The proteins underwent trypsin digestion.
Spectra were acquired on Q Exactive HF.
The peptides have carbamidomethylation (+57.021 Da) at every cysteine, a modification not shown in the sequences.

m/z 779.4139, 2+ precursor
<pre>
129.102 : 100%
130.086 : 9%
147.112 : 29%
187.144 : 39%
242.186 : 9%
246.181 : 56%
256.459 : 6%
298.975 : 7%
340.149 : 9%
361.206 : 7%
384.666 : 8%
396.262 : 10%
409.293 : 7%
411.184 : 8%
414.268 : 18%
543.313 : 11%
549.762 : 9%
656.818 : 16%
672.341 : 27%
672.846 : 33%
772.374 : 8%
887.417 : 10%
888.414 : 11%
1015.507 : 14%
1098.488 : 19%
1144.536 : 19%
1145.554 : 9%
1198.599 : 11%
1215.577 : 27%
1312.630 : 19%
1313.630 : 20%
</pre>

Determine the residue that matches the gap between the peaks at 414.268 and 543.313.
gap=129.045; residue=glutamate (E); residue mass=129.043

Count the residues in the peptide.
13 residues in total.

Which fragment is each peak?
{"y1 +K": 147.11, "y2 +V": 246.18, "y3 +D": 361.21, "y6 +FTY": 772.37, "y7 +D": 887.42, "y8 +K": 1015.51, "y9 +E": 1144.54, "y10 +A": 1215.58, "y11 2+ +K": 672.34, "b4": 414.27, "b5 +E": 543.31, "b11": 1312.63, "b11 2+": 656.82, "y1-H2O": 129.10, "y1-NH3": 130.09, "b4-H2O": 396.26, "a2": 187.14, "internal LK": 242.19, "y11 2+ 13C": 672.85, "y7 13C": 888.41, "b11 13C": 1313.63}

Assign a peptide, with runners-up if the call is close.
  TLKAEKDFTYDVK [confident]